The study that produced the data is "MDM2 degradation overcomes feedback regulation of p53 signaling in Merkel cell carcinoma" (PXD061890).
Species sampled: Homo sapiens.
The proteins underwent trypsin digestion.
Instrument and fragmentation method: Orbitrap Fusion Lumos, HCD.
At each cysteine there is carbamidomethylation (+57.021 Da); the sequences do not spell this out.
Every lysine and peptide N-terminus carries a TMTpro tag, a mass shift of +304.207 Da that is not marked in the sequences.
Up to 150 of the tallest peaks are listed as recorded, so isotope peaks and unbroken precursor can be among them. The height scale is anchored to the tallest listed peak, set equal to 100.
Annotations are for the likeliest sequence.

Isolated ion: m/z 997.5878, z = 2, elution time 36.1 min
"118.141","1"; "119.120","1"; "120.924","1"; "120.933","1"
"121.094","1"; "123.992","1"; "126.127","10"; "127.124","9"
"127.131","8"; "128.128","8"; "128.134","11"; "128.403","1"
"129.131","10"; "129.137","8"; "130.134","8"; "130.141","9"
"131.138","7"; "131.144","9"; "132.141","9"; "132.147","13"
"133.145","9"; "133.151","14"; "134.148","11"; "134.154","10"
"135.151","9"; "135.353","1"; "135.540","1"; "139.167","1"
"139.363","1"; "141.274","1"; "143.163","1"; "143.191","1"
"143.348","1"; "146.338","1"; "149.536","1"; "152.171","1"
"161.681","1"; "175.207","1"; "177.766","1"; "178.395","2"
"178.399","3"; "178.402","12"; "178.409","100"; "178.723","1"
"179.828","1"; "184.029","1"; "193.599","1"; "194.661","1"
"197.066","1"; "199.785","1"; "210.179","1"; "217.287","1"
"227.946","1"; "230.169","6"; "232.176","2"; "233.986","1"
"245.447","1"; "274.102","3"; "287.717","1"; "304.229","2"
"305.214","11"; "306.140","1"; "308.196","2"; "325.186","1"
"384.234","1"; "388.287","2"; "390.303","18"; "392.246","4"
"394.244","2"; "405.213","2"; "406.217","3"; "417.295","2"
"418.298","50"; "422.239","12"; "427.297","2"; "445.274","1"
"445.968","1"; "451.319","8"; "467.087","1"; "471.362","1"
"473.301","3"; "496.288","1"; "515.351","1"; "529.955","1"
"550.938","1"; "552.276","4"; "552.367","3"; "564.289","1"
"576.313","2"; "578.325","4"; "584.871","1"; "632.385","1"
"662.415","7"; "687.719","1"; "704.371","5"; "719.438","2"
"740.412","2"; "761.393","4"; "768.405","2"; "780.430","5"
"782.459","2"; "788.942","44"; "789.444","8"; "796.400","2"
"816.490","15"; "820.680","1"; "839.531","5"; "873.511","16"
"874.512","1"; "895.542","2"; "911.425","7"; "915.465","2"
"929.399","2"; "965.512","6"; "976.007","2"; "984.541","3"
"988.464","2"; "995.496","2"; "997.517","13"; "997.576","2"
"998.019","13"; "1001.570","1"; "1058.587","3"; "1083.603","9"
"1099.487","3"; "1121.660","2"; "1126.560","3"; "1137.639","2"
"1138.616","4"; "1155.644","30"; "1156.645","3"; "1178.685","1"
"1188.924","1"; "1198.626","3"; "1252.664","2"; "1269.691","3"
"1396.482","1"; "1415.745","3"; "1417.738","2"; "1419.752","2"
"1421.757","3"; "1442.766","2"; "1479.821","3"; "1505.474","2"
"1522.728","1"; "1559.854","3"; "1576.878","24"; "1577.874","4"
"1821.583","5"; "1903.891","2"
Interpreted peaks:
* 451.32 = y1 +K
* 662.42 = y3 +PN
* 719.44 = y4 +G
* 816.49 = y5 +P
* 873.51 = y6 +G
* 1001.57 = y7 +Q
* 1058.59 = y8 +G
* 1155.64 = y9 +P
* 578.33 = y9(2+)
* 1269.69 = y10 +N
* 1479.82 = y12 +PL
* 740.41 = y12(2+)
* 1576.88 = y13 +P
* 788.94 = y13(2+)
* 418.30 = b1 +I
* 515.35 = b2 +P
* 839.53 = b5 +PLN
* 1121.66 = b8 +PGQ
* 1178.69 = b9 +G
* 984.54 = y7-17
* 1138.62 = y9-17
* 1252.66 = y10-17
* 1559.85 = y13-17
* 780.43 = y13-17(2+)
* 390.30 = a1
* 308.20 = internal PPL
* 325.19 = internal PLN
* 422.24 = internal PPLN
* 576.31 = internal PPLNPG
* 305.21 = whole tag
* 126.13 = reporter ion
* 127.12 = reporter ion
* 127.13 = reporter ion
* 128.13 = reporter ion
* 128.13 = reporter ion
* 129.13 = reporter ion
* 129.14 = reporter ion
* 130.13 = reporter ion
* 130.14 = reporter ion
* 131.14 = reporter ion
* 131.14 = reporter ion
* 132.14 = reporter ion
* 132.15 = reporter ion
* 133.15 = reporter ion
* 133.15 = reporter ion
* 134.15 = reporter ion
* 134.15 = reporter ion
* 135.15 = reporter ion
* 789.44 = y13(2+)+i
* 874.51 = y6+i
* 1156.65 = y9+i
* 1577.87 = y13+i
Candidate: IPPLNPGQGPGPNK (secure)
Modified residues: only the fixed ones; Formula: C78[13C]14H150N20[15N]4O24; Theoretical neutral mass: 1993.1606 Da; Error: +0.2 ppm; Explained intensity: 60%; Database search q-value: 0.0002; Residues the ladder does not order: P3-L4, P12-N13